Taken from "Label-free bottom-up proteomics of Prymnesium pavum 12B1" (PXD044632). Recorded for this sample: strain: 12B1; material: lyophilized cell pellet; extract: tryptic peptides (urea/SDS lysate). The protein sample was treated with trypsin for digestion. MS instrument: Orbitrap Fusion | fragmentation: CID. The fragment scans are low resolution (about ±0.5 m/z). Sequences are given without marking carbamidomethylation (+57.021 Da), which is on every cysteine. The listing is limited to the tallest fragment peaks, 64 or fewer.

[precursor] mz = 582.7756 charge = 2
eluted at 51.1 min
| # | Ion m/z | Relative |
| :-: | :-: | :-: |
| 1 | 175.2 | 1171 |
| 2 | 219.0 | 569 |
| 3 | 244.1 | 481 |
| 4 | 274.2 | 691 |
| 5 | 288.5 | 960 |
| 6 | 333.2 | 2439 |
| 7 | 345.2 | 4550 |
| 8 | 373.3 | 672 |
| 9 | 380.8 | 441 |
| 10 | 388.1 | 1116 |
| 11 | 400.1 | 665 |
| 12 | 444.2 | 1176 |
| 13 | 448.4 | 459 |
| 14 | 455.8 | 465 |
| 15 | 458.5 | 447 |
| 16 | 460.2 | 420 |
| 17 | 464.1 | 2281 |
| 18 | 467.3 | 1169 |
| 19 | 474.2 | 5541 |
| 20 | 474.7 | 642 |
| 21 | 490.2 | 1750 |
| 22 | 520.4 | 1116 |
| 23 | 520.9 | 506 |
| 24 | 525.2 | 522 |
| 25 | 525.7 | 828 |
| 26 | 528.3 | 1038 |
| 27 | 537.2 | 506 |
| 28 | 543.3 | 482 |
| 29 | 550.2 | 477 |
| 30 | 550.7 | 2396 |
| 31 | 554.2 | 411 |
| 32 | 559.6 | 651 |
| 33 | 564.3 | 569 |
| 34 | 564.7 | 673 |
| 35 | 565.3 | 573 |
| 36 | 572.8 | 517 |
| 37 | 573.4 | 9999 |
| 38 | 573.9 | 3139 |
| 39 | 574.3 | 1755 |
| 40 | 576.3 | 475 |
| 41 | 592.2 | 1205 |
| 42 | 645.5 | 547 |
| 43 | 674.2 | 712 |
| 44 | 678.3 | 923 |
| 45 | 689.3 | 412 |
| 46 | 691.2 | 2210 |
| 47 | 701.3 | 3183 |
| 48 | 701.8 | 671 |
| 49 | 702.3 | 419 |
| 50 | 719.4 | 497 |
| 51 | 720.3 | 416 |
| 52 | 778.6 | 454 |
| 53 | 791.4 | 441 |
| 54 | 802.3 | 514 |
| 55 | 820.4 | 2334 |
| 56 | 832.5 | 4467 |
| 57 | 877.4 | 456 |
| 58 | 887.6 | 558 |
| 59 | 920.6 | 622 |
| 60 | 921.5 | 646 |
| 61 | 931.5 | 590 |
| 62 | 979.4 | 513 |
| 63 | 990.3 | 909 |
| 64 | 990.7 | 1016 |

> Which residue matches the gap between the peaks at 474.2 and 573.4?
With a residue mass of 99.1, valine (V) matches the gap of 99.2.

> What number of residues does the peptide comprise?
11 amino acid residues.

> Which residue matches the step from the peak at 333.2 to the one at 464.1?
Observed 130.9, residue mass 131.0, matched to methionine (M).

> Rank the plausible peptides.
GGAM[Oxidation]MQVEGLR [0.99]

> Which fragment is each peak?
y1	175.2
y2	288.5
b4	333.2
y3	345.2
b5	464.1
y4	474.2
y8^2+	490.2
y9^2+	525.7
a6	564.3
y5	573.4
prec-H2O^2+	573.9
b6	592.2
b7-NH3	674.2
b7	691.2
y6	701.3
b8-H2O	802.3
b8	820.4
y7	832.5
b9	877.4
y8	979.4
b10	990.7

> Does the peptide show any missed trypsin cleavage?
No missed sites.